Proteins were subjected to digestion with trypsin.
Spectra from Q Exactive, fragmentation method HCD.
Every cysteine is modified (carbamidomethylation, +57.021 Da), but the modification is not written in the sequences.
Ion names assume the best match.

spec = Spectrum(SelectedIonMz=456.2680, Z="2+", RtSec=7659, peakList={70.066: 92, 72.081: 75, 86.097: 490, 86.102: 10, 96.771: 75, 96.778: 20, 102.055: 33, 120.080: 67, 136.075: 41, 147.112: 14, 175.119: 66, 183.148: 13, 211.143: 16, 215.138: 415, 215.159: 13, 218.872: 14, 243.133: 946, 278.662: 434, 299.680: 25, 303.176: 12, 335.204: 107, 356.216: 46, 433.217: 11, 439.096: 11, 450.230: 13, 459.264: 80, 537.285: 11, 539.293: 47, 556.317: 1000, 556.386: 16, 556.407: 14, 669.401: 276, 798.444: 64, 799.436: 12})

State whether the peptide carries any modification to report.
No modifications to list.

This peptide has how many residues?
It has 8 residues.

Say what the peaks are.
70.066 → immonium P
72.081 → immonium V
86.097 → immonium L/I
102.055 → immonium E
175.119 → y1
183.148 → int LP-CO
211.143 → int LP
215.138 → a2
243.133 → b2
278.662 → y5 2+
303.176 → y2
335.204 → y6 2+
356.216 → b3
459.264 → y4
539.293 → y5-NH3
556.317 → y5
669.401 → y6
798.444 → y7

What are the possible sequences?
* LELPGVQR (0.99)

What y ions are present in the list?
y1, y2, y4, y5, y6 and y7.

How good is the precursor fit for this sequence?
The m/z calculates to 456.2691, so the error is -2.4 ppm.

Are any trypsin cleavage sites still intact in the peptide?
Zero missed sites.

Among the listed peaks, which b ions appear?
b2 and b3.